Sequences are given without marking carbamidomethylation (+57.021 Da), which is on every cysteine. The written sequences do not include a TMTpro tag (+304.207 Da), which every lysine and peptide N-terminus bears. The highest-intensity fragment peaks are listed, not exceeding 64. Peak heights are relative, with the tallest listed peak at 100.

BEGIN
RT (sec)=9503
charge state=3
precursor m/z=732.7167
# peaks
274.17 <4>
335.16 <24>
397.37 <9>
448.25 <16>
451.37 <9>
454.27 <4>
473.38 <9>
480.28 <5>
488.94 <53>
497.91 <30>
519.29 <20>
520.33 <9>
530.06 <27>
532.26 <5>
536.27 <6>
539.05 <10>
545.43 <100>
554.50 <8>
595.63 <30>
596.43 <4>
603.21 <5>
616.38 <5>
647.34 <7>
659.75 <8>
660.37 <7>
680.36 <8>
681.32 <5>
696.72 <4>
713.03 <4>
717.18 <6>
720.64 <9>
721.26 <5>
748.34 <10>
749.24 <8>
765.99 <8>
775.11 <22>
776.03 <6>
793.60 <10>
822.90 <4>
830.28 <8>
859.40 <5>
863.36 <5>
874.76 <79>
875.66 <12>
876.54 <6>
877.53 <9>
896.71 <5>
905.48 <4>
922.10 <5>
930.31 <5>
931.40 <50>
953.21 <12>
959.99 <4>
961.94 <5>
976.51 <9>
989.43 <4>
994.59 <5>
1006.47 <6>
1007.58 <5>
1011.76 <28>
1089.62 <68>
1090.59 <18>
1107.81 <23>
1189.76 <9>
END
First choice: NNFLNSLPEEMESLVR, probability 0.90
Monoisotopic mass: 2195.1217 Da
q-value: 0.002
Precursor neutral mass: 2195.128 Da
Order taken from the database: N1-F3, N5-S6, P8-E9, E10-S13
Annotated peaks: 274.17: y2, 863.36: y7, 1089.62: y9, 545.43: y9^2+, 680.36: b3, 793.60: b4, 397.37: b4^2+, 994.59: b6, 497.91: b6^2+, 1107.81: b7, 554.50: b7^2+, 905.48: b13^2+, 1011.76: b15^2+, 976.51: b6-18, 896.71: b13-18^2+, 953.21: b14-18^2+, 681.32: b3 isotope, 1090.59: y9 isotope

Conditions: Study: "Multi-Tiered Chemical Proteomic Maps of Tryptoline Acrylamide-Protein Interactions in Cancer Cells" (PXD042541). Organism(s): Homo sapiens. The sample: strain: Ramos; material: cells. Proteolysis was carried out with trypsin. These are CID spectra. Fragment m/z values are accurate only to about 0.5.